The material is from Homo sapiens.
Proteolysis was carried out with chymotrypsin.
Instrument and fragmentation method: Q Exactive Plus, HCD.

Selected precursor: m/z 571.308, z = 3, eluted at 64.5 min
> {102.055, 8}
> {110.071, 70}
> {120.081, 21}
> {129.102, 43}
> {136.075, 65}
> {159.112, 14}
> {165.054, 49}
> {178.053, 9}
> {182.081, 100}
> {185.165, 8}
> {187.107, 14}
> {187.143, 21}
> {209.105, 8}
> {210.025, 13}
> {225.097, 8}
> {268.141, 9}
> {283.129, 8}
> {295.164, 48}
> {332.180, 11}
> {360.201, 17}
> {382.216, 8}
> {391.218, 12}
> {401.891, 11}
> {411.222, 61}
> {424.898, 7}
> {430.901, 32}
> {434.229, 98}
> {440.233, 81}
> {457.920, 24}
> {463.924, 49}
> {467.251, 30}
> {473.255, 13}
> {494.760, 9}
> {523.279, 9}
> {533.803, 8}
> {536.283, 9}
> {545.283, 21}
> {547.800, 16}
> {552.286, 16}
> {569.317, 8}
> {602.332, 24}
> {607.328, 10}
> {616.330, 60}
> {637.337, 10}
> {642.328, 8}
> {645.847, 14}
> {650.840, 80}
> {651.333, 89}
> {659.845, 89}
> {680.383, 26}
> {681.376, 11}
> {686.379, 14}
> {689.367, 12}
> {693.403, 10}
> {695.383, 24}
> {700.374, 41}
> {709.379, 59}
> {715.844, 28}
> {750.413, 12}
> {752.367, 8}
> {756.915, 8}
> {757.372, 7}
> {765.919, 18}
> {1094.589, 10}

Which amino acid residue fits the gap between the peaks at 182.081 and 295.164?
The two peaks differ by 113.083; this matches leucine or isoleucine (L/I), residue mass 113.084.

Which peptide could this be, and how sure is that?
(pyro)-QRLGNKTEIAHSVLY
How sure: firm
Other candidates: none

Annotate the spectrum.
imm E 102.055; imm H 110.071; imm Y 136.075; int SV-CO 159.112; y1 182.081; int SV 187.107; int AH 209.105; int HS 225.097; b2 268.141; y2 295.164; b6-NH3++ 332.180; b7-H2O++ 382.216; b7++ 391.218; b10++ 547.800; b5 552.286; b11-H2O++ 607.328; b11++ 616.330; b12-H2O++ 650.840; b12-NH3++ 651.333; b12++ 659.845; b6 680.383; b13-H2O++ 700.374; b13++ 709.379; b14-H2O++ 756.915; b14++ 765.919; b10 1094.589

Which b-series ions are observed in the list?
b2, b5, b6, b7, b10, b11, b12, b13 and b14.

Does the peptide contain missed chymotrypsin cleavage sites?
2: after L3 and L14.

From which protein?
Peroxisomal 2,4-dienoyl-CoA reductase [(3E)-enoyl-CoA-producing] (DECR2, Q9NUI1), residues 237 to 251.